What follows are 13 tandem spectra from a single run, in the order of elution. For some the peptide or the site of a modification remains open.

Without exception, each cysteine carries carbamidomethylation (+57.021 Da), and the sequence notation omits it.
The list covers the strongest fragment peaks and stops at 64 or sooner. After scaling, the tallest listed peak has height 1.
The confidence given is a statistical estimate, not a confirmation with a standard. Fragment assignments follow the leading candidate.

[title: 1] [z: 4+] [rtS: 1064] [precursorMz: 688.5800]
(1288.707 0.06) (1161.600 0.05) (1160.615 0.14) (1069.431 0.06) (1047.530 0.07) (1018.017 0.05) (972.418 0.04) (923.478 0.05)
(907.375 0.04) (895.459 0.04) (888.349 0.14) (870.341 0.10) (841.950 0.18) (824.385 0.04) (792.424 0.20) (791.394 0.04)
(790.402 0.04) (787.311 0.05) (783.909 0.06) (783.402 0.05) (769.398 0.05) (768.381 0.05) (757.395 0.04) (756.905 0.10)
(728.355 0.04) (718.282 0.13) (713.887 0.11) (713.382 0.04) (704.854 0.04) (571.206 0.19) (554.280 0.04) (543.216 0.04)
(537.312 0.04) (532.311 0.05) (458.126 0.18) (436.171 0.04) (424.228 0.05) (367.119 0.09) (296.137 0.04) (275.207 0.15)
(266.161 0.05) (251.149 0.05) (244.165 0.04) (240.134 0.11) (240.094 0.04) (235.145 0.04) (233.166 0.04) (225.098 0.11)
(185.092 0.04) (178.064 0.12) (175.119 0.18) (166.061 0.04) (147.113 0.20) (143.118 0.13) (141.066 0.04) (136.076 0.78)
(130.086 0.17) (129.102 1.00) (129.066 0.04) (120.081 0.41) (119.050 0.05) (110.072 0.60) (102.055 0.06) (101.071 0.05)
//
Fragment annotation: 147.11 (y1 +K) | 275.21 (y2 +K) | 532.31 (y4 +QE) | 790.40 (y6 +EE) | 1047.53 (y8 +EK) | 1160.62 (y9 +I) | 1288.71 (y10 +K) | 713.38 (y11²⁺ +H) | 756.91 (y12²⁺ +S) | 792.42 (y13²⁺ +A) | 841.95 (y14²⁺ +V) | 923.48 (y15²⁺ +Y) | 458.13 (b3 +CCH) | 571.21 (b4 +L) | 718.28 (b5 +F) | 1069.43 (b8 +STY) | 129.10 (y1-H2O) | 130.09 (y1-NH3) | 783.40 (y13-H2O²⁺) | 783.91 (y13-NH3²⁺) | 787.31 (b6-H2O) | 888.35 (b7-H2O) | 543.22 (a4) | 225.10 (internal-SH) | 251.15 (internal-HL) | 266.16 (internal-HK) | 296.14 (internal-ASH) | 424.23 (internal-ASHK) | 101.07 (imm. Q) | 102.06 (imm. E) | 110.07 (imm. H) | 120.08 (imm. F) | 136.08 (imm. Y)
ID: CCHLFSTYVASHKIEKEEQEKK
Probability correct: 90%
Modifications: only the fixed ones
Bond coverage: 15 of 21

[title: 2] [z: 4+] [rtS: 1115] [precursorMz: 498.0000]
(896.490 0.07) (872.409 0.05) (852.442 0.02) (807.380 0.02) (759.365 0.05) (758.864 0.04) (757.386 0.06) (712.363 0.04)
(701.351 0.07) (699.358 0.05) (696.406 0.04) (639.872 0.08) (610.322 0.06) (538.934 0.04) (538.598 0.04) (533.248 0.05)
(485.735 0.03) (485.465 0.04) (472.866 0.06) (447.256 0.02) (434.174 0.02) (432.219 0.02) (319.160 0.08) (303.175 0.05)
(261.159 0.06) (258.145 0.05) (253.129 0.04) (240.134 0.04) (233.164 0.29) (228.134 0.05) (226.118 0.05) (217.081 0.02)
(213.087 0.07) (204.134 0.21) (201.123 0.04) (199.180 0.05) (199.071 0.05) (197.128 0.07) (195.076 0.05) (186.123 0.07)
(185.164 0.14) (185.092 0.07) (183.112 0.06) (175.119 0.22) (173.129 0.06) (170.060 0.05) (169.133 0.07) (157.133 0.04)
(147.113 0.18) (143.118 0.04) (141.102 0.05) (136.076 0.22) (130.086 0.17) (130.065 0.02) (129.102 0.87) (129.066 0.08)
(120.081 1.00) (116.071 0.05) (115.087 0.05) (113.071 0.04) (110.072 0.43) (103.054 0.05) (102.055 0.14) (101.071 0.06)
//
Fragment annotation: 147.11 (y1 +K) | 204.13 (y2 +G) | 319.16 (y3 +D) | 447.26 (y4 +K) | 610.32 (y5 +Y) | 757.39 (y6 +F) | 872.41 (y7 +D) | 701.35 (y12²⁺) | 758.86 (y13²⁺ +D) | 538.60 (y14³⁺ +P) | 261.16 (b2 +FL) | 129.10 (y1-H2O) | 130.09 (y1-NH3) | 186.12 (y2-H2O) | 485.74 (b9-H2O²⁺) | 233.16 (a2) | 185.09 (internal-PD-CO) | 199.07 (internal-SE-H2O) | 213.09 (internal-PD) | 217.08 (internal-SE) | 228.13 (internal-LN) | 240.13 (internal-EK-H2O) | 258.15 (internal-EK) | 102.06 (imm. E) | 120.08 (imm. F) | 136.08 (imm. Y) | 538.93 (y14³⁺ 13C) | 759.37 (y13²⁺ 13C)
ID: FLNPDGSEKKDFYKDGK selected as M+1
Probability correct: 90%
Modifications: none
Bond coverage: 11 of 16

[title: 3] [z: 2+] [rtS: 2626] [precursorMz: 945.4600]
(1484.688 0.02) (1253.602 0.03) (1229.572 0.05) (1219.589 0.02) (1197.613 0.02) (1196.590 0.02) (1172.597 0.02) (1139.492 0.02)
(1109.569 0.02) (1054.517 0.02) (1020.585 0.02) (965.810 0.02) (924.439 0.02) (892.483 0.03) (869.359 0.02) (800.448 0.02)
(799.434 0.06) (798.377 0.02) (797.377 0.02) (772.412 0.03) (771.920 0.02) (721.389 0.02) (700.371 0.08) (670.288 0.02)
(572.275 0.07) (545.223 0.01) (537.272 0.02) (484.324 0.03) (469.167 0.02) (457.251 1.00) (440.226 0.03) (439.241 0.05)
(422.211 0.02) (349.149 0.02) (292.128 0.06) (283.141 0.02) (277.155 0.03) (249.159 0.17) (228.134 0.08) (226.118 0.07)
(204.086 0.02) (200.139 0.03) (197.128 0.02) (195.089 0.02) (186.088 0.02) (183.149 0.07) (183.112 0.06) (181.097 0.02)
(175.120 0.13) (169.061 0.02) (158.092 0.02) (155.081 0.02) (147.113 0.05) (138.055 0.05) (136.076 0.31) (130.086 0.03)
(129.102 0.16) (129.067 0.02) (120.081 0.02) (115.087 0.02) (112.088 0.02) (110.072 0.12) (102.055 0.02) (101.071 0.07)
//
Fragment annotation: 175.12 (y1 +R) | 457.25 (y4 +PQG) | 572.28 (y5 +D) | 700.37 (y6 +K) | 799.43 (y7 +V) | 1109.57 (y9 +YF) | 1196.59 (y10 +S) | 1484.69 (y14) | 277.16 (b2 +IY) | 158.09 (y1-NH3) | 439.24 (y4-H2O) | 440.23 (y4-NH3) | 798.38 (y15-NH3²⁺) | 249.16 (a2) | 186.09 (internal-QG) | 226.12 (internal-PQ) | 283.14 (internal-PQG) | 292.13 (internal-YQ) | 349.15 (internal-YQG) | 101.07 (imm. Q) | 112.09 (imm. R-NH3) | 120.08 (imm. F) | 136.08 (imm. Y)
ID: IYQGSSGSYFVKDPQGR selected as M+1
Probability correct: 70%
Next best: IYQ[+0.9840]GSSGSYFVKDPQGR [20%]
A deamidated peptide is hard to tell from a heavier isotope of the unmodified one.

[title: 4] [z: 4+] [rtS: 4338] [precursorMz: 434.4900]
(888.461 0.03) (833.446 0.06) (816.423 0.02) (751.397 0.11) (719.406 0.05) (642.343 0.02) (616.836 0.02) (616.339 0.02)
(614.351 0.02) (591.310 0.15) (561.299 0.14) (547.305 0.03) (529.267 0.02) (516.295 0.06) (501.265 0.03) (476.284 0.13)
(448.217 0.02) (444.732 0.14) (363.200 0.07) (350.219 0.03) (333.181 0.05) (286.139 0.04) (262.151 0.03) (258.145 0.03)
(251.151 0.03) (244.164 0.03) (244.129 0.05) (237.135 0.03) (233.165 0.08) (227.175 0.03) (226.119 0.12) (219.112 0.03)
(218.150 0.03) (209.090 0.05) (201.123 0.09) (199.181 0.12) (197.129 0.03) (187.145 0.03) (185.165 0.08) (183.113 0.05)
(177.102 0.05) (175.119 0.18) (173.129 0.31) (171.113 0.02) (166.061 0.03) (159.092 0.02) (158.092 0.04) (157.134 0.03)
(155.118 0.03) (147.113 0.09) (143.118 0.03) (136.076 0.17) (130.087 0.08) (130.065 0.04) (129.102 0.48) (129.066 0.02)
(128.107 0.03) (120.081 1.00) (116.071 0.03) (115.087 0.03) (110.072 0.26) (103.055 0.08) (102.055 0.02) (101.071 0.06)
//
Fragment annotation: 175.12 (y1 +R) | 262.15 (y2 +S) | 363.20 (y3 +T) | 476.28 (y4 +L) | 591.31 (y5 +D) | 719.41 (y6 +K) | 833.45 (y7 +N) | 616.34 (y11²⁺) | 158.09 (y1-NH3) | 816.42 (y7-NH3) | 244.13 (b4-NH3²⁺) | 233.17 (a2) | 286.14 (internal-DGL) | 120.08 (imm. F) | 616.84 (y11²⁺ 13C)
ID: FLDKDGLINKDLTSR
Probability correct: 99%
Modifications: none
Bond coverage: 8 of 14

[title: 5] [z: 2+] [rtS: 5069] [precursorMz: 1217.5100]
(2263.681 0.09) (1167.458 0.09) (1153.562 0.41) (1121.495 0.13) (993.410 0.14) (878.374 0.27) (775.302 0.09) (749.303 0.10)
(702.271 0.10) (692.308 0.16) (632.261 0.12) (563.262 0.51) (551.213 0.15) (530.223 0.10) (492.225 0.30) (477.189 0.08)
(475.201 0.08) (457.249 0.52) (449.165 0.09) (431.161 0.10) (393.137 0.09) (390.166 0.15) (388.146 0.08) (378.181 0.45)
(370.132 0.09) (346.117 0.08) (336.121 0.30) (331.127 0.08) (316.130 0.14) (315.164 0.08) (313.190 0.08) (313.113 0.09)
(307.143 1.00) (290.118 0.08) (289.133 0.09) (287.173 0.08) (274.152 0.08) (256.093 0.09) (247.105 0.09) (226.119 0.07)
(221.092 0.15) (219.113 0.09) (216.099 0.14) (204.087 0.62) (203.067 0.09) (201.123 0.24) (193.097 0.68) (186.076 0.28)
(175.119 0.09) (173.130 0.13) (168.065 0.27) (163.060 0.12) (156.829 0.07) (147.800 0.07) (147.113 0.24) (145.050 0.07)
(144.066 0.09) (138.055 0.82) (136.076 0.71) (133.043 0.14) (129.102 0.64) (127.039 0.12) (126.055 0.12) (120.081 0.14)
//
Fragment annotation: 147.11 (y1 +K) | 307.14 (y2 +C) | 378.18 (y3 +A) | 492.23 (y4 +N) | 563.26 (y5 +A) | 692.31 (y6 +E) | 878.37 (y7 +W) | 993.41 (y8 +D) | 1121.50 (y9 +K) | 221.09 (b2 +GY) | 336.12 (b3 +D) | 551.21 (b6 +SAG) | 129.10 (y1-H2O) | 289.13 (y2-H2O) | 290.12 (y2-NH3) | 475.20 (y4-NH3) | 632.26 (b7-H2O) | 193.10 (a2) | 203.07 (internal-DS) | 216.10 (internal-SAG) | 315.16 (internal-SAGV) | 316.13 (internal-WE) | 331.13 (internal-DSAG) | 346.12 (internal-NAC) | 120.08 (imm. F) | 133.04 (imm. C(cam)) | 136.08 (imm. Y)
ID: GYDSAGVGFDGGNDKDWEANACK selected as M+1
Probability correct: 90%
Modifications: only the fixed ones
Bond coverage: 12 of 22

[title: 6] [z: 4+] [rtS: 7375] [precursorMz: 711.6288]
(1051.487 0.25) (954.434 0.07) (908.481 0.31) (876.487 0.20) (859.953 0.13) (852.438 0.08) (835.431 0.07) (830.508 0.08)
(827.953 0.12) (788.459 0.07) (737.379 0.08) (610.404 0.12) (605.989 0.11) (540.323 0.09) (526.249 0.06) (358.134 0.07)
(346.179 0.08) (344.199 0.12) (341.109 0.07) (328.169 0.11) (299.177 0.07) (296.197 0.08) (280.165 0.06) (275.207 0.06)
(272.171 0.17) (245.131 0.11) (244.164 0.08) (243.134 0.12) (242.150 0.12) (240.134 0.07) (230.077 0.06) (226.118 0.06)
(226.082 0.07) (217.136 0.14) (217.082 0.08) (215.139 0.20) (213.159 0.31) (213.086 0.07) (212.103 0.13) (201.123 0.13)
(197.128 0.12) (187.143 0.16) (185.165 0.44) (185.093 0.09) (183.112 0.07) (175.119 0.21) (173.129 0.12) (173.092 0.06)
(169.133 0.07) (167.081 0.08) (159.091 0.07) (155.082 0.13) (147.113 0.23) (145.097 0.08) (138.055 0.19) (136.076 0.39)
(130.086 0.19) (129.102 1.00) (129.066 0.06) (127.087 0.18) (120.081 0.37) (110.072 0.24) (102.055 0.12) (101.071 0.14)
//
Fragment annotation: 147.11 (y1 +K) | 275.21 (y2 +K) | 859.95 (y15²⁺) | 908.48 (y16²⁺ +P) | 605.99 (y16³⁺) | 213.16 (b2 +VL) | 344.20 (b3 +M) | 129.10 (y1-H2O) | 130.09 (y1-NH3) | 827.95 (y15-CH4SO²⁺) | 540.32 (b5-H2O) | 185.17 (a2) | 328.17 (internal-MLT-H2O) | 346.18 (internal-MLT) | 358.13 (internal-QND) | 101.07 (imm. Q) | 102.06 (imm. E)
ID: VLMLTLQNDPPSLETGVQDKEM[+15.9949]LKK
Probability correct: 90%
Modifications: oxidation on M22
Bond coverage: 6 of 24

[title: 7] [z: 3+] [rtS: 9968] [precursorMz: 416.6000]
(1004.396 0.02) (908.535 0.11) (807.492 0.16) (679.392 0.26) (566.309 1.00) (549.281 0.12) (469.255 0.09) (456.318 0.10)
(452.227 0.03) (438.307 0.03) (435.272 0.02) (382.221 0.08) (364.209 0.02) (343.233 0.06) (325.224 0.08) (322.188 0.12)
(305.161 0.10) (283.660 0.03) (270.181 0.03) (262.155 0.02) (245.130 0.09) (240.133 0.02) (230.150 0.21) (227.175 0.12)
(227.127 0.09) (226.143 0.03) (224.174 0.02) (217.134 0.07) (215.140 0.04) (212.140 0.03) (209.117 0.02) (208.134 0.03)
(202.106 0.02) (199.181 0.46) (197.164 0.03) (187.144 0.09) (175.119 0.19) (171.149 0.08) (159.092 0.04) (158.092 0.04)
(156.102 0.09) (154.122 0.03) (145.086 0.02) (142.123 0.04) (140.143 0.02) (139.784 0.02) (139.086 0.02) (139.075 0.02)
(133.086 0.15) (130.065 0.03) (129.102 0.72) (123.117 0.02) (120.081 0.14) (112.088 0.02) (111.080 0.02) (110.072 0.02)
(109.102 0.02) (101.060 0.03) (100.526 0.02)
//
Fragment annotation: 175.12 (y1 +R) | 322.19 (y2 +F) | 469.26 (y3 +F) | 566.31 (y4 +P) | 283.66 (y4²⁺) | 679.39 (y5 +I) | 807.49 (y6 +K) | 908.54 (y7 +T) | 227.18 (b2 +LL) | 158.09 (y1-NH3) | 305.16 (y2-NH3) | 452.23 (y3-NH3) | 549.28 (y4-NH3) | 199.18 (a2) | 187.14 (internal-LT-CO) | 212.14 (internal-TK-H2O) | 215.14 (internal-LT) | 217.13 (internal-PF-CO) | 230.15 (internal-TK) | 245.13 (internal-PF) | 325.22 (internal-LTK-H2O) | 343.23 (internal-LTK) | 456.32 (internal-LLTK) | 112.09 (imm. R-NH3) | 120.08 (imm. F)
ID: LLLTKIPFFR
Probability correct: 99%
Modifications: none
Bond coverage: 8 of 9

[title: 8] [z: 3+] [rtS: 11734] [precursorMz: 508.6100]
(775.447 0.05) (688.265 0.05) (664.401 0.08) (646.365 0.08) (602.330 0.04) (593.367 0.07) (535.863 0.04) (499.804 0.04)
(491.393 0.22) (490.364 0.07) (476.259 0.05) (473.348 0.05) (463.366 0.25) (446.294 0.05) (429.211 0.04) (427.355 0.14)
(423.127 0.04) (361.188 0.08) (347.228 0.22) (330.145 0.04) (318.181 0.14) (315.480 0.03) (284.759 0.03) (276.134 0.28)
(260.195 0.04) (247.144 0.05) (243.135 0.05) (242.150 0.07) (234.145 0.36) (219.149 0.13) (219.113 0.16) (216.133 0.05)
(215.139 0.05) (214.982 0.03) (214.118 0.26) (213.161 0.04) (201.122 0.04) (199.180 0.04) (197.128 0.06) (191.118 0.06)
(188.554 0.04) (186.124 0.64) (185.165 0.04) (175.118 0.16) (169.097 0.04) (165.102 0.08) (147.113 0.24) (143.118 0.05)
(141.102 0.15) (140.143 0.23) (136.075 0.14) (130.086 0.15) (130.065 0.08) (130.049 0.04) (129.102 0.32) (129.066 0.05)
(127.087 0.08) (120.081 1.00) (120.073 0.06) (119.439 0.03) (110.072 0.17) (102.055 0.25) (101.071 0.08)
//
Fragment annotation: 147.11 (y1 +K) | 234.15 (y2 +S) | 347.23 (y3 +L) | 446.29 (y4 +V) | 593.37 (y5 +F) | 664.40 (y6 +A) | 214.12 (b2 +NV) | 361.19 (b3 +F) | 602.33 (b5 +QL) | 129.10 (y1-H2O) | 130.09 (y1-NH3) | 216.13 (y2-H2O) | 215.14 (y4-NH3²⁺) | 186.12 (a2) | 185.17 (internal-VL-CO) | 191.12 (internal-AF-CO) | 201.12 (internal-LS) | 213.16 (internal-VL) | 219.11 (internal-AF) | 219.15 (internal-VF-CO) | 242.15 (internal-QL) | 243.14 (internal-LE) | 247.14 (internal-VF) | 276.13 (internal-FQ) | 318.18 (internal-AFV) | 101.07 (imm. Q) | 102.06 (imm. E) | 120.08 (imm. F)
ID: NVFQLEQ[+0.9840]AFVLSK
Probability correct: 70%
Next best: NVFQLEQAFVLSK selected as M+1 [20%]; NVFQ[+0.9840]LEQAFVLSK [10%]

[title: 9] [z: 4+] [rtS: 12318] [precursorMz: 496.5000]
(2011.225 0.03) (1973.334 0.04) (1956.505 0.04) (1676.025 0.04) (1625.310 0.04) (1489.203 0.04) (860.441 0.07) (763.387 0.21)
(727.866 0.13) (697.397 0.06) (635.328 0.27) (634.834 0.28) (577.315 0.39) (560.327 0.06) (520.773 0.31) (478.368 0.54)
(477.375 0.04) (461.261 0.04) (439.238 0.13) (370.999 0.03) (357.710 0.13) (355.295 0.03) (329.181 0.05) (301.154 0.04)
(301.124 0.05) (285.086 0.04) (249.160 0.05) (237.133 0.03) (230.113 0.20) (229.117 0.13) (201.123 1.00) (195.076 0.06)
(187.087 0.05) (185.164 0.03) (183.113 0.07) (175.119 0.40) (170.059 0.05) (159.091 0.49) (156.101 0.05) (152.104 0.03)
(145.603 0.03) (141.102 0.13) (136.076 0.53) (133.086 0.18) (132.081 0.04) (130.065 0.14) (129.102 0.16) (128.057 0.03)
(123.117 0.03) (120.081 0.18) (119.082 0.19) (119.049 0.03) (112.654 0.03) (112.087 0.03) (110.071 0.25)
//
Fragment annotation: 175.12 (y1 +R) | 357.71 (y5²⁺) | 439.24 (y6²⁺ +Y) | 520.77 (y7²⁺ +Y) | 577.32 (y8²⁺ +L) | 634.83 (y9²⁺ +D) | 727.87 (y10²⁺ +W) | 763.39 (y11²⁺ +A) | 229.12 (b2 +DL) | 461.26 (y3-NH3) | 560.33 (y4-NH3) | 860.44 (y6-NH3) | 201.12 (a2) | 230.11 (internal-TQ) | 237.13 (internal-HV) | 110.07 (imm. H) | 112.09 (imm. R-NH3) | 120.08 (imm. F) | 136.08 (imm. Y) | 159.09 (imm. W)
ID: DLTQAWDLYYHVFRR
Probability correct: 90%
Modifications: none
Bond coverage: 9 of 14

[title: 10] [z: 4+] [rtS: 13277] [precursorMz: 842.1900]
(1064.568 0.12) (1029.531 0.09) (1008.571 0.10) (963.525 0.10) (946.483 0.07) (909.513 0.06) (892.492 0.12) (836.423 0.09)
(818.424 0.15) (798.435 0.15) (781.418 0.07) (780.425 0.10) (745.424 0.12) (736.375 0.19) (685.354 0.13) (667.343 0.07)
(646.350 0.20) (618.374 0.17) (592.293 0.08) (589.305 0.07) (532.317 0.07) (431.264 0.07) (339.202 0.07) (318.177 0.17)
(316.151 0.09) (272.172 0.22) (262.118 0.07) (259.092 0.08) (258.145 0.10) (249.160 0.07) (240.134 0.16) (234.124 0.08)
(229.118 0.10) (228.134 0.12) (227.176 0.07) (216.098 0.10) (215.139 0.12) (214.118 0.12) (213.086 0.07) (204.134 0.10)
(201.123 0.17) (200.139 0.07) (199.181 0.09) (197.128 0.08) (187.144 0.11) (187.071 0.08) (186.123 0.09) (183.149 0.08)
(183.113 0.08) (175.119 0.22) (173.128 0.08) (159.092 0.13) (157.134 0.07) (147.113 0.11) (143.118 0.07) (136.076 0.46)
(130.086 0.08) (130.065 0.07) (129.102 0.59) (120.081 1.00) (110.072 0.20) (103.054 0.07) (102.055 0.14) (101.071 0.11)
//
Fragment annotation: 147.11 (y1 +K) | 204.13 (y2 +G) | 318.18 (y3 +N) | 431.26 (y4 +L) | 532.32 (y5 +T) | 646.35 (y6 +N) | 745.42 (y7 +V) | 892.49 (y8 +F) | 963.53 (y9 +A) | 1064.57 (y10 +T) | 258.15 (b2 +EK) | 685.35 (b6) | 798.44 (b7 +I) | 129.10 (y1-H2O) | 130.09 (y1-NH3) | 186.12 (y2-H2O) | 946.48 (y9-NH3) | 240.13 (b2-H2O) | 339.20 (b3-H2O) | 667.34 (b6-H2O) | 780.43 (b7-H2O) | 781.42 (b7-NH3) | 102.06 (a1) | 120.08 (imm. F)
ID: EKVNVDIINFGEEEVNTEKLTAFVNTLNGK selected as M+1
Probability correct: 85%
Next best: anything else [15%]
Modifications: none
Bond coverage: 13 of 29

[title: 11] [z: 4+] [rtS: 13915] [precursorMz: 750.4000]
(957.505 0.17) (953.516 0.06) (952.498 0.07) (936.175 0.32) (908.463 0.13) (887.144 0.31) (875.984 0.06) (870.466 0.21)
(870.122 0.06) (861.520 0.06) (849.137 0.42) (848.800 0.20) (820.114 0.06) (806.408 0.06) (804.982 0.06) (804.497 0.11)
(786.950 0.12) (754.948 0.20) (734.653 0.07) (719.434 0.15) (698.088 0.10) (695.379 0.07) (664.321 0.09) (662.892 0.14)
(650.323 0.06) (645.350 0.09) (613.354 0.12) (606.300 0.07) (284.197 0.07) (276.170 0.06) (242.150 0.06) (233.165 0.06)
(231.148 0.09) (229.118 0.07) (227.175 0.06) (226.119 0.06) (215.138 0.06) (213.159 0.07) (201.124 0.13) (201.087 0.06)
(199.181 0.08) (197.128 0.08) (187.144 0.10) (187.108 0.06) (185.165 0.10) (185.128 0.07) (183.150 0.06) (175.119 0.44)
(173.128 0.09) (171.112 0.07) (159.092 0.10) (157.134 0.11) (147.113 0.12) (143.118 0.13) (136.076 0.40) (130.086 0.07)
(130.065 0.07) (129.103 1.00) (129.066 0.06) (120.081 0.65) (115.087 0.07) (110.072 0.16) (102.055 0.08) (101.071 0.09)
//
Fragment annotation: 175.12 (y1 +R) | 645.35 (y12²⁺) | 786.95 (y15²⁺ +AIV) | 870.12 (y24³⁺) | 908.46 (y25³⁺ +D) | 957.51 (y26³⁺ +F) | 276.17 (b2 +KF) | 664.32 (b11²⁺) | 613.35 (y12-CH4SO²⁺) | 754.95 (y15-CH4SO²⁺) | 284.20 (internal-LVA) | 120.08 (imm. F) | 136.08 (imm. Y)
ID: KFDSSYDRNTLVAIVVGVGRLITGM[+15.9949]DR
Probability correct: 90%
Modifications: oxidation on M25
Bond coverage: 7 of 26

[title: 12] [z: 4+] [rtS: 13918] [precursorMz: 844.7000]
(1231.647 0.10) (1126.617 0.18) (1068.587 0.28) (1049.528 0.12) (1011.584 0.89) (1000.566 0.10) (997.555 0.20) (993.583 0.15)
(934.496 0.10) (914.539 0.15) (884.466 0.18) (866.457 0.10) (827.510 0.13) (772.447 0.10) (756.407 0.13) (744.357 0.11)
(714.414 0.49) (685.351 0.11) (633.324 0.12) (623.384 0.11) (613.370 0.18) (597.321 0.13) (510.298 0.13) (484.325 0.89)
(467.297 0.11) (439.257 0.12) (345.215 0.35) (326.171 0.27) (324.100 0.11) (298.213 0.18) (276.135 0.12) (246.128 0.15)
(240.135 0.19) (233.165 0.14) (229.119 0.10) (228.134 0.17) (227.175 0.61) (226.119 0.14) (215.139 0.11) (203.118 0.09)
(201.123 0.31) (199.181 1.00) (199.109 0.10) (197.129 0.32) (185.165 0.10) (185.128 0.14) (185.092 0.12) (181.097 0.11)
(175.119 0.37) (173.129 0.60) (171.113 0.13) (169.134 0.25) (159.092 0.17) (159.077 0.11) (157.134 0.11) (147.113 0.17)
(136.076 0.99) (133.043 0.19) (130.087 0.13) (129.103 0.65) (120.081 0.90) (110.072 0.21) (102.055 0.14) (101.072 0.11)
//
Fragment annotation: 175.12 (y1 +R) | 484.33 (y4 +PVI) | 613.37 (y5 +E) | 714.41 (y6 +T) | 827.51 (y7 +L) | 914.54 (y8 +S) | 1011.58 (y9 +P) | 1126.62 (y10 +D) | 201.12 (b2 +SL) | 756.41 (b7) | 884.47 (b8 +Q) | 997.56 (b9 +L) | 1068.59 (b10 +A) | 1231.65 (b11 +Y) | 866.46 (b15²⁺) | 467.30 (y4-NH3) | 993.58 (y9-H2O) | 173.13 (a2) | 157.13 (internal-LA-CO) | 169.13 (internal-PV-CO) | 185.09 (internal-PS) | 185.13 (internal-LA) | 197.13 (internal-PV) | 215.14 (internal-LT) | 228.13 (internal-VQ) | 276.14 (internal-QF) | 324.10 (internal-YC) | 326.17 (internal-EPV) | 439.26 (internal-EPVI) | 101.07 (imm. Q) | 102.06 (imm. E) | 110.07 (imm. H) | 120.08 (imm. F) | 133.04 (imm. C(cam)) | 136.08 (imm. Y)
ID: SLSLFHAQLAYCIVQFLEKDPSLTEPVIR selected as M+1
Probability correct: 75%
Next best: SLSLFHAQLAYCIVQ[+0.9840]FLEKDPSLTEPVIR [15%]
A deamidated peptide is hard to tell from a heavier isotope of the unmodified one.

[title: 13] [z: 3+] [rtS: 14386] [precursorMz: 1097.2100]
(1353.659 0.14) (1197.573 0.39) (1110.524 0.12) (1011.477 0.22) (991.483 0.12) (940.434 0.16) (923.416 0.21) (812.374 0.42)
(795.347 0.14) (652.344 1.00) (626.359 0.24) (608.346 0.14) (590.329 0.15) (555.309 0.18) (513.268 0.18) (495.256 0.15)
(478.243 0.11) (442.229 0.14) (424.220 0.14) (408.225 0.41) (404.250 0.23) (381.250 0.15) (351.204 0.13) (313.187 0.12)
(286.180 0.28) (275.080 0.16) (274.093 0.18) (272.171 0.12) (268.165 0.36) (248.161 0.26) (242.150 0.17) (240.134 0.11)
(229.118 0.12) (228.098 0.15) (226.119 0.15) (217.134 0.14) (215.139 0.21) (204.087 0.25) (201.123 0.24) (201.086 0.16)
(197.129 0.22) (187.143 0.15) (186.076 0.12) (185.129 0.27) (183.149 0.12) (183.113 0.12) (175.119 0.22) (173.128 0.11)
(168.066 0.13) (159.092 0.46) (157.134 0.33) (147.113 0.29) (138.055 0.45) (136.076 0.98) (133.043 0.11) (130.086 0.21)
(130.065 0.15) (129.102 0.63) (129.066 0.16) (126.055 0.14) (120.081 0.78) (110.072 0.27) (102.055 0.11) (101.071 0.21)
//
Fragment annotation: 147.11 (y1 +K) | 351.20 (y3 +GF) | 408.23 (y4 +G) | 652.34 (y6 +PF) | 812.37 (y7 +C) | 940.43 (y8 +Q) | 1011.48 (y9 +A) | 1197.57 (y11 +VS) | 1353.66 (y13 +GV) | 185.13 (b2 +AI) | 286.18 (b3 +T) | 129.10 (y1-H2O) | 130.09 (y1-NH3) | 795.35 (y7-NH3) | 923.42 (y8-NH3) | 268.17 (b3-H2O) | 381.25 (b4-H2O) | 555.31 (b6-H2O) | 626.36 (b7-H2O) | 157.13 (a2) | 129.07 (internal-AG) | 173.13 (internal-IS-CO) | 183.11 (internal-IS-H2O) | 187.14 (internal-IT-CO) | 197.13 (internal-IT-H2O) | 201.12 (internal-IS) | 215.14 (internal-IT) | 242.15 (internal-LQ) | 275.08 (internal-NC) | 313.19 (internal-ALQ) | 101.07 (imm. Q) | 120.08 (imm. F) | 133.04 (imm. C(cam)) | 136.08 (imm. Y) | 159.09 (imm. W)
ID: AITISSALQAGTVWVNCYGVVSAQCPFGGFK selected as M+1
Probability correct: 60%
Next best: AITISSALQAGTVWVN[+0.9840]CYGVVSAQCPFGGFK [15%]; AITISSALQ[+0.9840]AGTVWVNCYGVVSAQCPFGGFK [10%]

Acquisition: Sample origin: Homo sapiens. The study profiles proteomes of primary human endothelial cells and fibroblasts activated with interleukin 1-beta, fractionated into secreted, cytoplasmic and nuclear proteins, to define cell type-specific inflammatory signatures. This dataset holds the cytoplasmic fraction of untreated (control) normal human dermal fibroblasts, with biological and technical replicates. Recorded for this sample: material: primary fibroblasts; treatment: untreated control; extract: cytoplasmic fraction; method: LC-MS/MS data-dependent, Q Exactive, label-free. Digestion: trypsin. For these spectra the fragmentation method was HCD.